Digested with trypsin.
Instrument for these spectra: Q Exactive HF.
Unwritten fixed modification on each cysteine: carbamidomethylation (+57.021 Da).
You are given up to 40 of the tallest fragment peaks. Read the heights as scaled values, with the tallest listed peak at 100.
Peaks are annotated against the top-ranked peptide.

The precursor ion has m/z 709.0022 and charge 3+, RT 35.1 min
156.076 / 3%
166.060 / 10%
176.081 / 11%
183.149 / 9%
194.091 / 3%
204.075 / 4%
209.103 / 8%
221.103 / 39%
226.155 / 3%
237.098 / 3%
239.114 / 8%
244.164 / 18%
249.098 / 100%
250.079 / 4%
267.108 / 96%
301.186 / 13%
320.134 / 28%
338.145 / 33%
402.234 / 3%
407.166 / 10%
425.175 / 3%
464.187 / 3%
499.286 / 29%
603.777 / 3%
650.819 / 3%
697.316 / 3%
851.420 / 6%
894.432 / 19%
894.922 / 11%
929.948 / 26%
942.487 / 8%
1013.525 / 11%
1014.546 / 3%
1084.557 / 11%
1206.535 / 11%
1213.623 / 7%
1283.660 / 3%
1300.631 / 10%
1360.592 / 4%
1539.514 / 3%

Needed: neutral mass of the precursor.
The value is 2123.985 Da, the product of (m/z − 1.00728) and 3.

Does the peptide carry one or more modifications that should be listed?
None.

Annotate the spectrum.
249.098 (b2-18) | 267.108 (b2) | 338.145 (b3) | 499.286 (y5) | 320.134 (b3-18) | 929.948 (y20^2) | 894.432 (y19^2) | 244.164 (y2) | 301.186 (y3) | 1084.557 (y11) | 1013.525 (y10) | 1300.631 (y13) | 407.166 (b4-18) | 942.487 (y9) | 209.103 (int. HA) | 239.114 (a2) | 1213.623 (y12) | 464.187 (b5-18) | 425.175 (b4) | 650.819 (y13^2) | 226.155 (y2-18) | 402.234 (y4)

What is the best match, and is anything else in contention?
EHASGSGAQSEAAGRTEPTGPK - confident, 99%

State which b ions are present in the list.
b2, b3 and b4.

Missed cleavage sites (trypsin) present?
Uncut after R15; total 1.